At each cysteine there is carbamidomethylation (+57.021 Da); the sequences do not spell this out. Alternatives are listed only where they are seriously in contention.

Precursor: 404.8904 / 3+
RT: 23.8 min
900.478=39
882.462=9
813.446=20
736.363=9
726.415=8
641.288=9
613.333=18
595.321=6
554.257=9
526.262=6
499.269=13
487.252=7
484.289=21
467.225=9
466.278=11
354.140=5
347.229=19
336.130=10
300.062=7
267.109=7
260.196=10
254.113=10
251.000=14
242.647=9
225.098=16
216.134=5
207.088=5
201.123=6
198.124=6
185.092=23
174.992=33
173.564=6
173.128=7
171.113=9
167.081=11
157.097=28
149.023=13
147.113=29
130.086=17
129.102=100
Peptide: KSPSSLEHSIK (prob. 0.99)
Formula: C52H89N15O18 | Theoretical neutral mass: 1211.6510 Da | Share of listed intensity explained: 79% | Observed mass: 1211.649 Da
Marked peaks:
- 129.102: y1-H2O
- 900.478: y8
- 147.113: y1
- 157.097: b3^2+
- 185.092: int SP
- 484.289: y4
- 813.446: y7
- 347.229: y3
- 613.333: y5
- 130.086: y1-NH3
- 225.098: int HS
- 499.269: y9^2+
- 466.278: y4-H2O
- 167.081: int SP-H2O
- 260.196: y2
- 336.130: int EHS-H2O
- 242.647: y4^2+
- 467.225: int SLEH
- 882.462: y8-H2O
- 726.415: y6
- 173.128: int SL-CO
- 487.252: b5
- 267.109: int EH
- 198.124: b2-H2O
- 595.321: y5-H2O
- 201.123: int SL
- 216.134: b2
- 354.140: int EHS
- 207.088: int HS-H2O

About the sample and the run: Peptides were produced with trypsin as the protease. Instrument = Orbitrap Fusion.